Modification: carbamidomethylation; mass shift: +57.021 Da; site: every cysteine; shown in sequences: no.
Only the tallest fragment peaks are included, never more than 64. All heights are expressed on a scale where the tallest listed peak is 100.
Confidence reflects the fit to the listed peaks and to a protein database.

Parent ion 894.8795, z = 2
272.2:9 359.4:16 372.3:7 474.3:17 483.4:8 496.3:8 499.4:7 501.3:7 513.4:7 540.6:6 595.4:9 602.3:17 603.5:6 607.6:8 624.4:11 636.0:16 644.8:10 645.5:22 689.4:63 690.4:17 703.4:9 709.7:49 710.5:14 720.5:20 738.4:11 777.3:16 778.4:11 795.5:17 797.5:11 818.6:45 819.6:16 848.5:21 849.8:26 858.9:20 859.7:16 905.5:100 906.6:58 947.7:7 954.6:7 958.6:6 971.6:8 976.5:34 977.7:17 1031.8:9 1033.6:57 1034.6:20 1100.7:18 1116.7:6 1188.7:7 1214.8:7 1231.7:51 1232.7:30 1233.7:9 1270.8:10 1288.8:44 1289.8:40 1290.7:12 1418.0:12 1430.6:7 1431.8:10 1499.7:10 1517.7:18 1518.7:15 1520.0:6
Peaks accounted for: [(272.2, "y2"), (359.4, "y3"), (474.3, "y4"), (602.3, "y5"), (689.4, "y6"), (818.6, "y7"), (905.5, "y8"), (976.5, "y9"), (1033.6, "y10"), (1231.7, "y12"), (1288.8, "y13"), (709.7, "y14^2"), (372.3, "b3"), (501.3, "b4"), (971.6, "b10"), (1100.7, "b11"), (1430.6, "b14"), (1517.7, "b15"), (958.6, "y9-18"), (1116.7, "y11-18"), (607.6, "y12-18^2"), (636.0, "y13-18^2"), (483.4, "b4-18"), (738.4, "b7-18"), (1499.7, "b15-18"), (603.5, "y5 isotope"), (690.4, "y6 isotope"), (819.6, "y7 isotope"), (906.6, "y8 isotope"), (977.7, "y9 isotope"), (1034.6, "y10 isotope"), (1232.7, "y12 isotope"), (1289.8, "y13 isotope"), (1518.7, "b15 isotope")]
Assignment: (+42.01)-EAEEGPTGASESQDSPR - 80%

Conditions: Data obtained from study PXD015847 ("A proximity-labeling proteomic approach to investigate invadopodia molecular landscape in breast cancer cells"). The material is from Homo sapiens. Conditions of this sample: strain: MDA-MB-231; material: cells; extract: avidin pulldown of biotinylated proteins. Protease for the digest: trypsin. Instrument used: LTQ Orbitrap Velos. MS2 resolution: low (0.5 m/z tolerance).